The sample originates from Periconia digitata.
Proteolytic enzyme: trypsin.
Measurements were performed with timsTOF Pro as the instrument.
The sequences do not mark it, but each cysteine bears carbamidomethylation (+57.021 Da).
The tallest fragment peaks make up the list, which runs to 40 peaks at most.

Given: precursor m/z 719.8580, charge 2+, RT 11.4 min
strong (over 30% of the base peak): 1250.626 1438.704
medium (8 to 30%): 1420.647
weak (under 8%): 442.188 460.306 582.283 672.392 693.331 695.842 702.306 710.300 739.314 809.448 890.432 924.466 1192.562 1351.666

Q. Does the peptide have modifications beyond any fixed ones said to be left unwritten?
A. None.

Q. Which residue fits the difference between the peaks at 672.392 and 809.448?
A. With a residue mass of 137.059, histidine (H) matches the gap of 137.056.

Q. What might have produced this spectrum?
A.
#1 STPTQDHPDVLTK (99%)

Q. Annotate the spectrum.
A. {"1438.70": "prec", "1250.63": "y(11)", "1351.67": "y(12)", "672.39": "y(6)", "924.47": "y(8)", "809.45": "y(7)", "460.31": "y(4)", "442.19": "internal PTQD"}

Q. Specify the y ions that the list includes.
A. y4, y6, y7, y8, y11 and y12.

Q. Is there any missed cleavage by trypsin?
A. None.